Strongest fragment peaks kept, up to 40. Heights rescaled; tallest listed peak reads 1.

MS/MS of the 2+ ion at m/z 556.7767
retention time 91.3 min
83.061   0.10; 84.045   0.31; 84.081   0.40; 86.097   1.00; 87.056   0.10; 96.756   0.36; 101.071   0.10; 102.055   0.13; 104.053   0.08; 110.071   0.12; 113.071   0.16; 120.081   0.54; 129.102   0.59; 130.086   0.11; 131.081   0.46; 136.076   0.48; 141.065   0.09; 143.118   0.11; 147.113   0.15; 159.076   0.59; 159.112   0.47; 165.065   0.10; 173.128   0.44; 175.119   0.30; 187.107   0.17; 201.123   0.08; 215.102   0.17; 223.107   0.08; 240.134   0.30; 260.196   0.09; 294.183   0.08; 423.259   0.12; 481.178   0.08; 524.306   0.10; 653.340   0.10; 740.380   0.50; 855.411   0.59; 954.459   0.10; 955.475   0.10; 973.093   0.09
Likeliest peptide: ASVDSETYLK
ID confidence: 0.99
PTMs: none
Formula: C48H77N11O19
Theoretical neutral mass: 1111.5397 Da
Precursor mass error: -0.8 ppm
Matched intensity: 69%
Source protein: Protein HTATIP2 (TRIADDRAFT_55521, B3RV44)
Protein positions: 95-104
Residues whose order the peaks leave open: A1-S2
Identified fragments: 84.05 immonium E-H2O; 84.08 immonium K-NH3; 86.10 immonium L/I; 102.06 immonium E; 129.10 y1-H2O; 130.09 y1-NH3; 131.08 a2; 136.08 immonium Y; 141.07 b2-H2O; 147.11 y1; 159.08 b2; 159.11 internal-SV-CO; 187.11 internal-SV; 215.10 internal-VD; 240.13 b3-H2O; 260.20 y2; 423.26 y3; 524.31 y4; 653.34 y5; 740.38 y6; 855.41 y7

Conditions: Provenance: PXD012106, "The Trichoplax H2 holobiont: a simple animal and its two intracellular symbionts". Taxon: Trichoplax sp. H2. Protein digestion was performed with trypsin. How were the spectra acquired? On Q Exactive, using HCD.